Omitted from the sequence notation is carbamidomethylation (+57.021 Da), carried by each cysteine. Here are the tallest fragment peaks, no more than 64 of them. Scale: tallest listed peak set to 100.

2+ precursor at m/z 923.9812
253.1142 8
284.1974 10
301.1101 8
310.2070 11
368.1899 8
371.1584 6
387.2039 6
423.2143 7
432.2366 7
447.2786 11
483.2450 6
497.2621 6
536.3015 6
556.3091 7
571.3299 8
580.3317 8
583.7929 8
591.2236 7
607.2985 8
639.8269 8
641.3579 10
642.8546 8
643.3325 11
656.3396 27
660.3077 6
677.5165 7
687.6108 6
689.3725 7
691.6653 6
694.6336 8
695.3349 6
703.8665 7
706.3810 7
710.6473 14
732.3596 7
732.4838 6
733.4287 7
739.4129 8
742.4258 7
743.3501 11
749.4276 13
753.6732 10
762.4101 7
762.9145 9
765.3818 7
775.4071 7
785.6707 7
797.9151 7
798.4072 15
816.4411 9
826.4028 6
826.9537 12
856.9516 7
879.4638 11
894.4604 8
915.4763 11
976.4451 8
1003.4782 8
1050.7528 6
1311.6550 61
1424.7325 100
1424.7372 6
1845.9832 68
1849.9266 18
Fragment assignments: y2 at 253.1142; y5 at 536.3015; b14 at 1311.6550; b14²⁺ at 656.3396; b15 at 1424.7372; b16²⁺ at 762.4101; b17²⁺ at 797.9151; b18²⁺ at 879.4638; b4-H2O at 368.1899; b15-H2O²⁺ at 703.8665; parent-NH3²⁺ at 915.4763; int LVA at 284.1974; int SGEP at 371.1584; b16²⁺+i at 762.9145
Top hit: KAADALSQGSGEPVLVAYA
Confidence in the match: speculative, 35%
Observed mass: 1845.948 Da

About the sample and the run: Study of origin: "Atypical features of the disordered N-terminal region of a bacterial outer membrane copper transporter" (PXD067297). Source species: Caulobacter vibrioides NA1000. Conditions of this sample: strain: NA1000; medium: PYE. The protein sample was treated with trypsin for digestion. Spectra were acquired on timsTOF Pro.